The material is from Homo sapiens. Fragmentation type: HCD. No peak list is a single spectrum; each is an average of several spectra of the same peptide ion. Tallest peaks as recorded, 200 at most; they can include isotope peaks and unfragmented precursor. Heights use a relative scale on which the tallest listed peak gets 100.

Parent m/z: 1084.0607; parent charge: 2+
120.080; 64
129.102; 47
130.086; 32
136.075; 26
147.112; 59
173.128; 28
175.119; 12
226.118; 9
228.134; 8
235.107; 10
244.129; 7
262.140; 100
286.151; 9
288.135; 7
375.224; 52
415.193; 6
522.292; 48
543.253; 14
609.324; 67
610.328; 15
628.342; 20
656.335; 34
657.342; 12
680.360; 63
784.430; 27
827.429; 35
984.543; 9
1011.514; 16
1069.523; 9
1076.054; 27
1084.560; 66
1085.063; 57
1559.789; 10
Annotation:
| m/z | ion |
|---|---|
| 262.140 | y2+ |
| 609.324 | y5+ |
| 120.080 | Imm-F |
| 680.360 | y6+ |
| 147.112 | y1+ |
| 375.224 | y3+ |
| 522.292 | y4+ |
| 129.102 | y1-H2O+ |
| 827.429 | y7+ |
| 656.335 | b5+ |
| 130.086 | y1-NH3+ |
| 784.430 | b6+ |
| 628.342 | a5+ |
| 610.328 | y5+ iso1 |
| 543.253 | b4+ |
| 657.342 | b5+ iso1 |
| 235.107 | internal-SF |
| 286.151 | b2+ |
| 1069.523 | y9+ |
| 984.543 | b8+ |
| 228.134 | internal-LN |
| 244.129 | y2-H2O+ |
| 415.193 | b3+ |
Proposed peptide: EREQIKSLNNQFASFIDK (confidence 0.99)
Molecular formula: C95H151N27O31 | Calculated mass: 2166.1069 Da | Explained intensity: 74% | Bond coverage: 14 of 17 | Protein match: Keratin, type II cytoskeletal 1 (KRT1, P04264) | Position in protein: 180-197 | Species: Homo sapiens